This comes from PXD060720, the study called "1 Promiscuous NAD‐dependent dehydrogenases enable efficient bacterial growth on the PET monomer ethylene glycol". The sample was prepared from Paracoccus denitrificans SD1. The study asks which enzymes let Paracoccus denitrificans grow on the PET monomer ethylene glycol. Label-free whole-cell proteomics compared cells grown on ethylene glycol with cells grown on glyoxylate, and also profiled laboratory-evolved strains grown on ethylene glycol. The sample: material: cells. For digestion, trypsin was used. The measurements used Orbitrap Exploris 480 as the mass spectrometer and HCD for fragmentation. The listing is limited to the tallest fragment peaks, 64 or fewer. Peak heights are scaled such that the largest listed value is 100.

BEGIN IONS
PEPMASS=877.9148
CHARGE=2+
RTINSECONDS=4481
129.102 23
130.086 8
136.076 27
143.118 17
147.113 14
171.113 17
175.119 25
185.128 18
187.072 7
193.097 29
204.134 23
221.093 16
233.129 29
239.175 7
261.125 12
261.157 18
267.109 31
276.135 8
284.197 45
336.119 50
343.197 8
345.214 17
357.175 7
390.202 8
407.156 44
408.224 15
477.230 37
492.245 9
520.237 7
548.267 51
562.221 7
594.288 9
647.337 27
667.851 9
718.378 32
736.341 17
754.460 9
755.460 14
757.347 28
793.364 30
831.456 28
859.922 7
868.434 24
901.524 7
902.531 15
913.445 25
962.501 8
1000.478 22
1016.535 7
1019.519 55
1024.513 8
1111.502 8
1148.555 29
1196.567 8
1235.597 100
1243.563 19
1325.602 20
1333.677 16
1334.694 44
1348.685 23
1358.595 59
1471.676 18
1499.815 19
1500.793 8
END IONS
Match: GYDALSEGMLAVASGEGK
Confidence: 99%
Alternative assignments: n/a
PTMs: none | Calculated monoisotopic mass: 1753.8193 Da | Error: -2.4 ppm | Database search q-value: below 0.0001 | Precursor neutral mass: 1753.815 Da | Order not shown by the fragments: G1-Y2, G15-E16
Labelled peaks:
147.113  y1
204.134  y2
390.202  y4
477.230  y5
548.267  y6
647.337  y7
718.378  y8
831.456  y9
962.501  y10
1019.519  y11
1148.555  y12
1235.597  y13
1348.685  y14
221.093  b2
336.119  b3
407.156  b4
520.237  b5
129.102  y1-H2O
130.086  y1-NH3
193.097  a2
492.245  a5
143.118  internal AV-CO
171.113  internal AV
185.128  internal AL
187.072  internal DA
284.197  internal LAV
136.076  imm Y